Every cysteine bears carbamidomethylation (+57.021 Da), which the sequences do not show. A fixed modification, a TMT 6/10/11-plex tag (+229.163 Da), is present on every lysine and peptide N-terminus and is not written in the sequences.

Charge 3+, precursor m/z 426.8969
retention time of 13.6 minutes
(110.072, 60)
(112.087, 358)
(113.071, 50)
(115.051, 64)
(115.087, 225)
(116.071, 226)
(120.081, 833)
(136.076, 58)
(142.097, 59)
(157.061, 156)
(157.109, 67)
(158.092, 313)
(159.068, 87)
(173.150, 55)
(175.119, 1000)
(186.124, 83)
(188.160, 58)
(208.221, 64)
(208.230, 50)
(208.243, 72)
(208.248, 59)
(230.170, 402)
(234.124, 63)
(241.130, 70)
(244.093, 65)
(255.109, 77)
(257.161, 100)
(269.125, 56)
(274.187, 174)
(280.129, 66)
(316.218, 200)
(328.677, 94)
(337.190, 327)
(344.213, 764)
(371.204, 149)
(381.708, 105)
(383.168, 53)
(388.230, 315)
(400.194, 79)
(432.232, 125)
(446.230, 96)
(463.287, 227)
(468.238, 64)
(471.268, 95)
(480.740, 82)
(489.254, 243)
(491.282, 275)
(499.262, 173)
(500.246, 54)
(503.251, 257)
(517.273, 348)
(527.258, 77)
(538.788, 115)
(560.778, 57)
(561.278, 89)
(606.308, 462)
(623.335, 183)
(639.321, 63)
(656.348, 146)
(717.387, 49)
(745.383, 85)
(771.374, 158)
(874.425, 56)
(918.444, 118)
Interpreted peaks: 175.119 = y1 +R, 274.187 = y2 +V, 388.230 = y3 +N, 517.273 = y4 +E, 337.190 = y5^2 +R, 468.238 = y7^2 +FD, 344.213 = b1 +N, 491.282 = b2 +F, 606.308 = b3 +D, 381.708 = b4^2 +R, 446.230 = b5^2 +E, 503.251 = b6^2 +N, 157.109 = y1-H2O, 158.092 = y1-NH3, 257.161 = y2-NH3, 371.204 = y3-NH3, 499.262 = y4-H2O, 500.246 = y4-NH3, 656.348 = y5-NH3, 328.677 = y5-NH3^2, 771.374 = y6-NH3, 918.444 = y7-NH3, 745.383 = b4-NH3, 874.425 = b5-NH3, 316.218 = a1, 463.287 = a2, 244.093 = EN internal, 400.194 = REN internal, 112.087 = imm. R-NH3, 120.081 = imm. F, 230.170 = cleaved tag
Proposed peptide: NFDRENVR
Assignment confidence: 99%
Mods: only the fixed ones | Calculated mass: 1277.6679 Da | Mass error: +0.7 ppm | Bond coverage: 7 of 7 | Protein match: Eukaryotic translation initiation factor 5B (EIF5B, O60841) | Species: Homo sapiens | Observed mass: 1277.669 Da | Stretches of unproven order: none

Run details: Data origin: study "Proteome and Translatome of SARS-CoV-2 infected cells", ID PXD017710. The sample was prepared from Homo sapiens. Sample conditions: run type: fraction series; material: cells; fraction: 2. Protein digestion was performed with trypsin. Mass spectrometer: Q Exactive HF. Fragmentation method: HCD.